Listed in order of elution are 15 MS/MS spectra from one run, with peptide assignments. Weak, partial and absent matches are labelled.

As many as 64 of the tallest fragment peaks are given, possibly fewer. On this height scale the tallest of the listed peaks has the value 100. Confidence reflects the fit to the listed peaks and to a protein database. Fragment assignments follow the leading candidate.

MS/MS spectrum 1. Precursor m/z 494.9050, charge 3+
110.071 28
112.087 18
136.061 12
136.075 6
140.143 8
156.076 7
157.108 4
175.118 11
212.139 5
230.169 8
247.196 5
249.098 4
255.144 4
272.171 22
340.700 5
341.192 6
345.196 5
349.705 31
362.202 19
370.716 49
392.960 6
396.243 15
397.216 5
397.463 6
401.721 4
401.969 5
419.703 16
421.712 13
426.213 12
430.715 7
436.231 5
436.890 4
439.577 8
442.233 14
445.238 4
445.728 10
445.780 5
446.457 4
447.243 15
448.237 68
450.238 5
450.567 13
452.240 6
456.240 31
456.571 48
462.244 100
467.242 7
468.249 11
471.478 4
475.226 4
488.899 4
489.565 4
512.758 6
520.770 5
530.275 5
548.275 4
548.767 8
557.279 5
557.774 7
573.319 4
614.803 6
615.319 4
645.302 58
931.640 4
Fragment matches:
- 175.118: y1
- 272.171: y2
- 419.703: y6^2+
- 345.196: b1
- 530.275: b3
- 645.302: b4
- 157.108: y1-H2O
- 255.144: y2-NH3
- 341.192: y3-H3PO4
- 370.716: y6-H3PO4^2+
- 520.770: y9-H3PO4^2+
- 557.279: b8-H3PO4^2+
- 462.244: precursor-H3PO4^3+
- 488.899: precursor-H2O^3+
- 112.087: imm. R-NH3
- 230.169: tag ion
Best match: [TMT6plex]-DGQDSRRS[Phospho]PR, probability 90% / [TMT6plex]-DGQDS[Phospho]RRSPR, probability 5%
Modifications: a TMT 6/10/11-plex tag on the N-terminus and phosphorylation on S8
Elemental formula: C52[13C]4H97N21[15N]O23P
Order not shown by the fragments: G2-Q3, S5-S8

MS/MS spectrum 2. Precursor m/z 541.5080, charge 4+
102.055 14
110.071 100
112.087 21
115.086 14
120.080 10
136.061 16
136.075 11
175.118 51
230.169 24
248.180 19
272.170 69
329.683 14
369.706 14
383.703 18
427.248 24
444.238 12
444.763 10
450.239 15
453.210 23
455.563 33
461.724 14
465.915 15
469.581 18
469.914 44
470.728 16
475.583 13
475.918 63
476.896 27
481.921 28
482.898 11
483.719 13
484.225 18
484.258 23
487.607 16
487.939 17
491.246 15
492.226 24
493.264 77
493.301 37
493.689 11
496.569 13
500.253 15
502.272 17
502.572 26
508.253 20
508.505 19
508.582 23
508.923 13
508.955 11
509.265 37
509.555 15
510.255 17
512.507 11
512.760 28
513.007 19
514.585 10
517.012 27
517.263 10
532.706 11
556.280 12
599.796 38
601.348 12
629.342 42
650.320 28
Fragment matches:
- 175.118: y1
- 272.170: y2
- 629.342: b4
- 383.703: b5^2+
- 369.706: y7-H3PO4^2+
- 484.258: y9-H3PO4^2+
- 556.280: y11-H3PO4^2+
- 599.796: y12-H3PO4^2+
- 650.320: y13-H3PO4^2+
- 601.348: a4
- 517.012: precursor-H3PO4^4+
- 102.055: imm. E
- 110.071: imm. H
- 112.087: imm. R-NH3
- 230.169: tag ion
- 517.263: precursor-H3PO4^4+ M+1
Best match: [TMT6plex]-VEGNHTSGSTQSPGRS[Phospho]PR, probability 80% / [TMT6plex]-VEGNHTSGSTQS[Phospho]PGRSPR, probability 5% / something else, probability 15%

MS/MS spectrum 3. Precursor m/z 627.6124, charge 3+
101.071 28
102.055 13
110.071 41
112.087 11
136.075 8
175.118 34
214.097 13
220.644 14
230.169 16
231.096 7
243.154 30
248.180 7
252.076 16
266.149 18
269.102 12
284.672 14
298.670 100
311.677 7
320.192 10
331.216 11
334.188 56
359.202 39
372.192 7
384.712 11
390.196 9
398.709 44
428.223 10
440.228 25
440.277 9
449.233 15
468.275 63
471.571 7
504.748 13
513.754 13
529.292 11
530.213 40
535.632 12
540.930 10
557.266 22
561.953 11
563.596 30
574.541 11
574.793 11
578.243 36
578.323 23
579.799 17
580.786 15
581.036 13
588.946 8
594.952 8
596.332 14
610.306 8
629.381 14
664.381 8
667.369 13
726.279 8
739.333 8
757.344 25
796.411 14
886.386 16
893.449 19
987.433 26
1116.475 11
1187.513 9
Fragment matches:
- 175.118: y1
- 359.202: y3
- 726.279: y6
- 331.216: b1
- 468.275: b2
- 596.332: b3
- 298.670: b3^2+
- 667.369: b4
- 334.188: b4^2+
- 796.411: b5
- 398.709: b5^2+
- 449.233: b6^2+
- 513.754: b7^2+
- 428.223: y4-H3PO4
- 557.266: y5-H3PO4
- 757.344: y7-H3PO4
- 886.386: y8-H3PO4
- 987.433: y9-H3PO4
- 1116.475: y10-H3PO4
- 1187.513: y11-H3PO4
- 578.323: b3-H2O
- 390.196: b5-NH3^2+
- 440.228: b6-H2O^2+
- 504.748: b7-H2O^2+
- 440.277: a2
- 594.952: precursor-H3PO4^3+
- 231.096: int ET
- 101.071: imm. Q
- 102.055: imm. E
- 110.071: imm. H
- 112.087: imm. R-NH3
- 230.169: tag ion
Best match: [TMT6plex]-THQAETEEAES[Phospho]PSR, probability 99%
Modifications: a TMT 6/10/11-plex tag on the N-terminus and phosphorylation on S11
Elemental formula: C70[13C]4H119N21[15N]O33P
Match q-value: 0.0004
Order not shown by the fragments: A9-S11, P12-S13

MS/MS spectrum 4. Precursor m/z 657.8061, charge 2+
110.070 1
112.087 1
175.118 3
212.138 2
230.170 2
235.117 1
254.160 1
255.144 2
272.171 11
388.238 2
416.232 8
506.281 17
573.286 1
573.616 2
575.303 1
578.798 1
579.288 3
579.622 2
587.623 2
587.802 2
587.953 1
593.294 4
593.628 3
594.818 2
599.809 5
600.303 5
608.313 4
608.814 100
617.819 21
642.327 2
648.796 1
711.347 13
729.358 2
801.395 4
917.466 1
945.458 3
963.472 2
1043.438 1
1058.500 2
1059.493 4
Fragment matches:
- 175.118: y1
- 272.171: y2
- 506.281: y4
- 416.232: b2
- 642.327: b4
- 1043.438: b7
- 254.160: y2-H2O
- 255.144: y2-NH3
- 575.303: y5-H3PO4
- 801.395: y7-H3PO4
- 711.347: b5-H3PO4
- 945.458: b7-H3PO4
- 388.238: a2
- 608.814: precursor-H3PO4^2+
- 648.796: precursor-H2O^2+
- 235.117: int PH
- 110.070: imm. H
- 112.087: imm. R-NH3
- 230.170: tag ion
Best match: [TMT6plex]-GEPES[Phospho]PHPR, probability 99%
Modifications: a TMT 6/10/11-plex tag on the N-terminus and phosphorylation on S5
Elemental formula: C50[13C]4H85N15[15N]O20P
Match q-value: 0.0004
Order not shown by the fragments: G1-E2, P3-E4, P6-H7

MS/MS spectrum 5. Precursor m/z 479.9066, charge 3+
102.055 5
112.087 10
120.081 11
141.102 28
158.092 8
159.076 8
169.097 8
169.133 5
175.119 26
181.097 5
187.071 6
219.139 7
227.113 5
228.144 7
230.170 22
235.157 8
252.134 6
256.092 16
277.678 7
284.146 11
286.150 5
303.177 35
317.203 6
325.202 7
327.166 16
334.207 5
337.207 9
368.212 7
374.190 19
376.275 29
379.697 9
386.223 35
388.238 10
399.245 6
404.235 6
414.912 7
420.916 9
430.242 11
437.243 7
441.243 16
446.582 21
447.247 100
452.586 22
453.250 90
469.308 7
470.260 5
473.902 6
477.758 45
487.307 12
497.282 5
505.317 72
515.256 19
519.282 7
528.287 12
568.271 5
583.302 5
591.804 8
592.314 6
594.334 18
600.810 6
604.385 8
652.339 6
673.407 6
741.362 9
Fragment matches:
- 175.119: y1
- 303.177: y3
- 515.256: y5
- 379.697: y7^2+
- 477.758: y9^2+
- 317.203: b1
- 568.271: b8^2+
- 158.092: y1-NH3
- 286.150: y3-NH3
- 741.362: y7-NH3
- 386.223: b2-H3PO4
- 519.282: b8-H3PO4^2+
- 447.247: precursor-H3PO4^3+
- 473.902: precursor-H2O^3+
- 652.339: int PVSRPD
- 112.087: imm. R-NH3
- 230.170: tag ion
Best match: [TMT6plex]-SS[Phospho]PVSRPDAGR, probability 98%
Modifications: a TMT 6/10/11-plex tag on the N-terminus and phosphorylation on S2
Elemental formula: C53[13C]4H98N18[15N]O22P
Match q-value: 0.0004
Order not shown by the fragments: P3-V4, S5-R6, P7-D8, A9-G10

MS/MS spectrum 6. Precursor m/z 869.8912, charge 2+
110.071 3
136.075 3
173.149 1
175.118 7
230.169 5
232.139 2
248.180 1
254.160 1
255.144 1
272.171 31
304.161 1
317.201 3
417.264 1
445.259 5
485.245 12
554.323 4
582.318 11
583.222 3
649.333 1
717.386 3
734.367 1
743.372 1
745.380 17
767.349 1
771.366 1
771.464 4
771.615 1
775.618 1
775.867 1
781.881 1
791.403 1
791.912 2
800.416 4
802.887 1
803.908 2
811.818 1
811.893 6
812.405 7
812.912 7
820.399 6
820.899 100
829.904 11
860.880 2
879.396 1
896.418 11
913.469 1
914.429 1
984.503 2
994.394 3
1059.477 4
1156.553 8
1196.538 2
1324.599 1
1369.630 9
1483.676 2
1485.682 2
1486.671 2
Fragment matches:
- 175.118: y1
- 272.171: y2
- 583.222: y5
- 994.394: y10
- 317.201: b1
- 445.259: b2
- 582.318: b3
- 745.380: b4
- 913.469: b6
- 984.503: b7
- 1156.553: b9
- 254.160: y2-H2O
- 255.144: y2-NH3
- 485.245: y5-H3PO4
- 896.418: y10-H3PO4
- 1059.477: y11-H3PO4
- 1196.538: y12-H3PO4
- 1324.599: y13-H3PO4
- 1369.630: b12-H3PO4
- 417.264: a2
- 554.323: a3
- 717.386: a4
- 820.899: precursor-H3PO4^2+
- 860.880: precursor-H2O^2+
- 110.071: imm. H
- 136.075: imm. Y
- 230.169: tag ion
Best match: [TMT6plex]-SQHYPAAGDSGS[Phospho]PR, probability 90% / [TMT6plex]-SQHYPAAGDS[Phospho]GSPR, probability 5%
Modifications: a TMT 6/10/11-plex tag on the N-terminus and phosphorylation on S12
Elemental formula: C67[13C]4H109N21[15N]O27P
Order not shown by the fragments: P5-A6, G8-D9, S10-S12

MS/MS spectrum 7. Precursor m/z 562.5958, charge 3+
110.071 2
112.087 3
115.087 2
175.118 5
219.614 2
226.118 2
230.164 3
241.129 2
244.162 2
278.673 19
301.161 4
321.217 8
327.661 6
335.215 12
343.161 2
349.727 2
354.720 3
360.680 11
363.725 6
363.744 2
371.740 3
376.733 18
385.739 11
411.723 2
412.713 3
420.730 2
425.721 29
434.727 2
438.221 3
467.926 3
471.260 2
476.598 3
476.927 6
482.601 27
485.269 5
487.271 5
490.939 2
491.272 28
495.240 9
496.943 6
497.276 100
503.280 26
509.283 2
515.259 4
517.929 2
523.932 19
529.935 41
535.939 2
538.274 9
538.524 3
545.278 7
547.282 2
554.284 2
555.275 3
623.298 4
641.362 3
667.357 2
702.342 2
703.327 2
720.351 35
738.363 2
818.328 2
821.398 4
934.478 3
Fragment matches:
- 175.118: y1
- 818.328: y7
- 244.162: b2^2+
- 327.661: b3^2+
- 434.727: b5^2+
- 547.282: b7^2+
- 301.161: y3-H3PO4
- 438.221: y4-H3PO4
- 219.614: y4-H3PO4^2+
- 495.240: y5-H3PO4
- 623.298: y6-H3PO4
- 720.351: y7-H3PO4
- 360.680: y7-H3PO4^2+
- 821.398: y8-H3PO4
- 934.478: y9-H3PO4
- 278.673: b3-H3PO4^2+
- 335.215: b4-H3PO4^2+
- 385.739: b5-H3PO4^2+
- 425.721: b5-H2O^2+
- 538.274: b7-H2O^2+
- 529.935: precursor-H3PO4^3+
- 110.071: imm. H
- 112.087: imm. R-NH3
Best match: [TMT6plex]-RTS[Phospho]LTPQGHGS[Phospho]R, probability 95% / [TMT6plex]-RT[Phospho]SLTPQGHGS[Phospho]R, probability 5%
Modifications: a TMT 6/10/11-plex tag on the N-terminus, phosphorylation on S3 and phosphorylation on S11
Elemental formula: C60[13C]4H111N22[15N]O26P2
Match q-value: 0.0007
Order not shown by the fragments: R1-T2, L4-T5, P6-Q7, G8-S11

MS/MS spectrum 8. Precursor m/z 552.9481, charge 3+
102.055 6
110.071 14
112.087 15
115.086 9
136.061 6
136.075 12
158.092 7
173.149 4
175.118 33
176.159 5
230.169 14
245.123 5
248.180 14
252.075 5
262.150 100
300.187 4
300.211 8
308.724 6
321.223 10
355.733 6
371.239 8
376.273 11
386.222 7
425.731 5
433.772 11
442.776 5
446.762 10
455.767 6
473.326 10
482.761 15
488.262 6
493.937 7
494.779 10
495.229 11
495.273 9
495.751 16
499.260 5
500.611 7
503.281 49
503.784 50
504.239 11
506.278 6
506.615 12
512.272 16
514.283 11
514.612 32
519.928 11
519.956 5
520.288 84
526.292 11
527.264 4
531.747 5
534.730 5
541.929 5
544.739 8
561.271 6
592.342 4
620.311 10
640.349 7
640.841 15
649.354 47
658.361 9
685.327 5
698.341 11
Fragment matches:
- 175.118: y1
- 262.150: y2
- 321.223: b3^2+
- 698.341: b9^2+
- 158.092: y1-NH3
- 245.123: y2-NH3
- 355.733: b4-H3PO4^2+
- 649.354: b9-H3PO4^2+
- 520.288: precursor-H3PO4^3+
- 102.055: imm. E
- 112.087: imm. R-NH3
- 230.169: tag ion
Best match: [TMT6plex]-VRRS[Phospho]ETLEDSR, probability 90% / [TMT6plex]-VRRSET[Phospho]LEDSR, probability 10%
Modifications: a TMT 6/10/11-plex tag on the N-terminus and phosphorylation on S4
Elemental formula: C61[13C]4H115N21[15N]O26P
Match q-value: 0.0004
Order not shown by the fragments: V1-R3, S4-D9

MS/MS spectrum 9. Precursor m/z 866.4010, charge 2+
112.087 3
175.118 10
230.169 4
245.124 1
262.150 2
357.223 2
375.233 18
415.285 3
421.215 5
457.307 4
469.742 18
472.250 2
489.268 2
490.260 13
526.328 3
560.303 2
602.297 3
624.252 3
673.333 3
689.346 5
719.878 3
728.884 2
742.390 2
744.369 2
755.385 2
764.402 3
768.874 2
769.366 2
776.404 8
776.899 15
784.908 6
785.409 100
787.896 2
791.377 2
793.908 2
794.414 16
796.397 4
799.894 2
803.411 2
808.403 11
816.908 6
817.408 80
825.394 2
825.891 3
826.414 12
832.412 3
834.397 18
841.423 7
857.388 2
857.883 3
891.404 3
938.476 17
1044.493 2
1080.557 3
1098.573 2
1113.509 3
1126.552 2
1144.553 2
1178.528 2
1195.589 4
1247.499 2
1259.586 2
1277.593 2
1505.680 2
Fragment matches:
- 175.118: y1
- 262.150: y2
- 375.233: y3
- 490.260: y4
- 832.412: y7
- 457.307: b2
- 245.124: y2-NH3
- 357.223: y3-H2O
- 472.250: y4-H2O
- 1044.493: y9-CH4SO
- 526.328: b3-H3PO4
- 1144.553: b8-H3PO4
- 1178.528: b8-CH4SO
- 1259.586: b9-H3PO4
- 817.408: precursor-H3PO4^2+
- 834.397: precursor-CH4SO^2+
- 857.388: precursor-H2O^2+
- 857.883: precursor-NH3^2+
- 112.087: imm. R-NH3
- 230.169: tag ion
Best match: [TMT6plex]-ARS[Phospho]M[Oxidation]ENLDDISR, probability 99%
Modifications: a TMT 6/10/11-plex tag on the N-terminus, phosphorylation on S3 and oxidation on M4
Elemental formula: C63[13C]4H116N20[15N]O28PS
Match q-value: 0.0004
Order not shown by the fragments: A1-R2, S3-E5, N6-D8

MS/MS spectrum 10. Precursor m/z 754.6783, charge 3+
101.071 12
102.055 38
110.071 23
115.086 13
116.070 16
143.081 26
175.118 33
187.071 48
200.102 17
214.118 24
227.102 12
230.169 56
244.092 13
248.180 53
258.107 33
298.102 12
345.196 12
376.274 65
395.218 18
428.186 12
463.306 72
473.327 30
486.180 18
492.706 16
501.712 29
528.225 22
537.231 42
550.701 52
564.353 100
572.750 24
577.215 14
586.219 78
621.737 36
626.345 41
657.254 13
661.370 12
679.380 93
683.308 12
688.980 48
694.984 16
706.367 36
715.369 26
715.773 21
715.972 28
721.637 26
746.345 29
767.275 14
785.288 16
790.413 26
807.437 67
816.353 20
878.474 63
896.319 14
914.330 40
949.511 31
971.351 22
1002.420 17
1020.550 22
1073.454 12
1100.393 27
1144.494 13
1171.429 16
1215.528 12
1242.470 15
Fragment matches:
- 376.274: y1
- 463.306: y2
- 564.353: y3
- 679.380: y4
- 807.437: y5
- 878.474: y6
- 949.511: y7
- 1020.550: y8
- 345.196: b1
- 785.288: b5
- 914.330: b6
- 971.351: b7
- 1100.393: b8
- 1171.429: b9
- 1242.470: b10
- 661.370: y4-H2O
- 790.413: y5-NH3
- 395.218: y5-H2O^2+
- 767.275: b5-H2O
- 816.353: b6-H3PO4
- 896.319: b6-H2O
- 1002.420: b8-H3PO4
- 1073.454: b9-H3PO4
- 1144.494: b10-H3PO4
- 1215.528: b11-H3PO4
- 115.086: int AA-CO
- 143.081: int AA
- 187.071: int EG
- 200.102: int AQ
- 214.118: int AAA
- 244.092: int QD
- 258.107: int GEA
- 101.071: imm. Q
- 102.055: imm. E
- 230.169: tag ion
Best match: [TMT6plex]-DES[Phospho]GSEGEAAAAAQDTSK[TMT6plex], probability 98%
Modifications: a TMT 6/10/11-plex tag on the N-terminus, phosphorylation on S3 and a TMT 6/10/11-plex tag on K18
Elemental formula: C82[13C]8H147N22[15N]2O41P
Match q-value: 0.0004
Order not shown by the fragments: E2-S5

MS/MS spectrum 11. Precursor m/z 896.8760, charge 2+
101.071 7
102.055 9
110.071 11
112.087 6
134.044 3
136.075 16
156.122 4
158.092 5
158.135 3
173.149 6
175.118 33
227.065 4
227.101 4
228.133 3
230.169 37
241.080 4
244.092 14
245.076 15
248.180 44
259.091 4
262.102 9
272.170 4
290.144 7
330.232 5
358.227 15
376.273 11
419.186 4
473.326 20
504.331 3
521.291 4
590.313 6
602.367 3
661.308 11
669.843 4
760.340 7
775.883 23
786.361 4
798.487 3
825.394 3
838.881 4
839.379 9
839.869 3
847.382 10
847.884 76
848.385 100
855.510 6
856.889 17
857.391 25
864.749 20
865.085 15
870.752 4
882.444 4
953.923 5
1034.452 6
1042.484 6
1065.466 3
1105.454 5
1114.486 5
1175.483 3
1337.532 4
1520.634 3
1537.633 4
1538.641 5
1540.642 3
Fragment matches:
- 175.118: y1
- 290.144: y2
- 419.186: y3
- 661.308: y5
- 1105.454: y9
- 358.227: b1
- 521.291: b2
- 158.092: y1-NH3
- 1337.532: y11-H3PO4
- 590.313: b3-H3PO4
- 1034.452: b7-H3PO4
- 1520.634: b11-H3PO4
- 330.232: a1
- 847.884: precursor-H3PO4^2+
- 101.071: imm. Q
- 102.055: imm. E
- 112.087: imm. R-NH3
- 136.075: imm. Y
- 230.169: tag ion
- 848.385: precursor-H3PO4^2+ M+1
Best match: [TMT6plex]-QYS[Phospho]AEEDLEEDR, probability 99%
Modifications: a TMT 6/10/11-plex tag on the N-terminus and phosphorylation on S3
Elemental formula: C68[13C]4H111N17[15N]O33P
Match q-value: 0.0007
Order not shown by the fragments: A4-D7, L8-E9

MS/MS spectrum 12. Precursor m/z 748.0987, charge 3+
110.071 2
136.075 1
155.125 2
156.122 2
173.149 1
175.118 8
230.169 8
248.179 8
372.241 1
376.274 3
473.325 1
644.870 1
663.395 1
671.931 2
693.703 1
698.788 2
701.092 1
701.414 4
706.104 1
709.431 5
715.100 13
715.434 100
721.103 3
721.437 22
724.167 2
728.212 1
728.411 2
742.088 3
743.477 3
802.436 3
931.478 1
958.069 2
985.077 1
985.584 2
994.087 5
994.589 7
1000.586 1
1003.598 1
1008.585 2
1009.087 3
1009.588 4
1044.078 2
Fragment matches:
- 175.118: y1
- 802.436: y7
- 931.478: y8
- 644.870: y9^2+
- 701.414: y10^2+
- 743.477: b3-H3PO4
- 372.241: b3-H3PO4^2+
- 671.931: b6-H3PO4^2+
- 985.584: b12-H3PO4^2+
- 715.434: precursor-H3PO4^3+
- 742.088: precursor-H2O^3+
- 230.169: tag ion
Best match: [TMT6plex]-SK[TMT6plex]S[Phospho]LK[TMT6plex]EGLTVQER, probability 50% / [TMT6plex]-S[Phospho]K[TMT6plex]SLK[TMT6plex]EGLTVQER, probability 40%

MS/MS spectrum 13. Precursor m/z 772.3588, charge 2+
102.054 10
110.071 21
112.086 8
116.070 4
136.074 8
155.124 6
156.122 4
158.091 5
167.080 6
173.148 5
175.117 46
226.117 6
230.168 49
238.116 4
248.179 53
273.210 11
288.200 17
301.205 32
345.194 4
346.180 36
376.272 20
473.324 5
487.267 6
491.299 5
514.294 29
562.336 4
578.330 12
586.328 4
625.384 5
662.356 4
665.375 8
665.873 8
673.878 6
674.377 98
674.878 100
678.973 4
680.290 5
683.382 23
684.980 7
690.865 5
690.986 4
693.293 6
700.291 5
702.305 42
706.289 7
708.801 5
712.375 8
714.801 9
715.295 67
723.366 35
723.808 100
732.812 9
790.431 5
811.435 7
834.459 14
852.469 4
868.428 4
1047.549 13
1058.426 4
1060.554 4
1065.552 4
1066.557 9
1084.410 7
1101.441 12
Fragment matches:
- 175.117: y1
- 288.200: y2
- 514.294: y4
- 301.205: b1
- 625.384: b5
- 158.091: y1-NH3
- 273.210: a1
- 723.366: precursor-H3PO4^2+
- 102.054: imm. E
- 112.086: imm. R-NH3
- 230.168: tag ion
Best match: [TMT6plex]-APAGVAS[Phospho]S[Phospho]PELR, probability 90%
Modifications: a TMT 6/10/11-plex tag on the N-terminus, phosphorylation on S7 and phosphorylation on S8
Elemental formula: C57[13C]4H105N16[15N]O25P2
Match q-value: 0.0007
Order not shown by the fragments: P2-V5, A6-S8, P9-E10

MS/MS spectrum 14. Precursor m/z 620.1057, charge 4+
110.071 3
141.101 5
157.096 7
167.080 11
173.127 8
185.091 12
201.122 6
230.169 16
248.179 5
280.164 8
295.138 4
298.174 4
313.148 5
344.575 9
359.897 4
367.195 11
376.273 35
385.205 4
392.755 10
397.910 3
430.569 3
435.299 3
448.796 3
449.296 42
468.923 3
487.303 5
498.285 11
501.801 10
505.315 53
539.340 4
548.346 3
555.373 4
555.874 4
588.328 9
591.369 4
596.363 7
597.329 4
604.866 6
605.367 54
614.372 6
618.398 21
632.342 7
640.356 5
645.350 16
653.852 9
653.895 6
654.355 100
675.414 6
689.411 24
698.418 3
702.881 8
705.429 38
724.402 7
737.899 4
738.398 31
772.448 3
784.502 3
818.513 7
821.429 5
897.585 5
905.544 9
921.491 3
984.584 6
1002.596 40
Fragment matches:
- 376.273: y1
- 505.315: y2
- 618.398: y3
- 705.429: y4
- 818.513: y5
- 905.544: y6
- 1002.596: y7
- 501.801: y7^2+
- 498.285: b4^2+
- 597.329: b6^2+
- 654.355: b7^2+
- 702.881: b8^2+
- 738.398: b9^2+
- 487.303: y2-H2O
- 984.584: y7-H2O
- 784.502: b3-H3PO4
- 392.755: b3-H3PO4^2+
- 897.585: b4-H3PO4
- 449.296: b4-H3PO4^2+
- 548.346: b6-H3PO4^2+
- 588.328: b6-H2O^2+
- 605.367: b7-H3PO4^2+
- 645.350: b7-H2O^2+
- 653.895: b8-H3PO4^2+
- 689.411: b9-H3PO4^2+
- 821.429: b11-H2O^2+
- 921.491: b13-H2O^2+
- 157.096: int PS-CO
- 167.080: int PS-H2O
- 173.127: int SL-CO
- 185.091: int PS
- 201.122: int SL
- 280.164: int PSL-H2O
- 295.138: int PTN-H2O
- 298.174: int PSL
- 313.148: int PTN
- 385.205: int PSLS
- 230.169: tag ion
Best match: [TMT6plex]-QK[TMT6plex]S[Phospho]LPTNPAPSLSLEK[TMT6plex], probability 99%
Modifications: a TMT 6/10/11-plex tag on the N-terminus, a TMT 6/10/11-plex tag on K2, phosphorylation on S3 and a TMT 6/10/11-plex tag on K16
Elemental formula: C99[13C]12H189N23[15N]3O34P
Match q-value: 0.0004
Order not shown by the fragments: Q1-L4, P5-T6

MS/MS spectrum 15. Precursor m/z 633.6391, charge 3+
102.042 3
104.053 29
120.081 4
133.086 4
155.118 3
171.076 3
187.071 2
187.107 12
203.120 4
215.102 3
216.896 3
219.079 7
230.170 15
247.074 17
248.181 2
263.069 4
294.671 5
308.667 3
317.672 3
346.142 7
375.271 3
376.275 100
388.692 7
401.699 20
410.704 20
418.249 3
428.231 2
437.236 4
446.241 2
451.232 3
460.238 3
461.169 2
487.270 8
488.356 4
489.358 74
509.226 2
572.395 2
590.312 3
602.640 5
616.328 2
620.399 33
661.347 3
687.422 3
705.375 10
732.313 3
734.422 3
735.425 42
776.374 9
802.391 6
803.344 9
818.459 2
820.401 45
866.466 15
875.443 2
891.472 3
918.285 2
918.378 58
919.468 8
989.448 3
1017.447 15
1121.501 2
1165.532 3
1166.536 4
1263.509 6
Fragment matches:
- 376.275: y1
- 489.358: y2
- 620.399: y3
- 735.425: y4
- 418.249: b2
- 732.313: b4
- 803.344: b5
- 918.378: b6
- 1017.447: b7
- 818.459: y5-CH4SO
- 487.270: b3-H3PO4
- 705.375: b5-H3PO4
- 820.401: b6-H3PO4
- 919.468: b7-H3PO4
- 989.448: a7
- 187.071: int AD
- 187.107: int DV-CO
- 215.102: int DV
- 219.079: int DM-CO
- 247.074: int DM
- 263.069: int M[Oxidation]D
- 104.053: imm. M
- 120.081: imm. F
- 230.170: tag ion
Best match: [TMT6plex]-STS[Phospho]FADVM[Oxidation]DMLK[TMT6plex], probability 99%
Modifications: a TMT 6/10/11-plex tag on the N-terminus, phosphorylation on S3, oxidation on M8 and a TMT 6/10/11-plex tag on K12
Elemental formula: C73[13C]8H134N15[15N]2O28PS2
Order not shown by the fragments: S1-T2, S3-F4

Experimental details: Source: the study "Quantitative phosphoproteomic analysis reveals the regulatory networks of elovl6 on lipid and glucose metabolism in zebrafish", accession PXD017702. Sample origin: Danio rerio. Liver lysis in 8 M urea, trypsin digestion, TMT labelling and pooling, high-pH reverse-phase fractionation into 6 fractions, IMAC phosphopeptide enrichment; nanoLC (EASY-nLC 1000) Q Exactive Plus DDA, HCD. Sample details: material: liver; extract: IMAC phosphopeptide enrichment; tmt mix: wild type and elovl6 knockout livers. The digest was prepared with trypsin. Acquisition: HCD on Q Exactive Plus.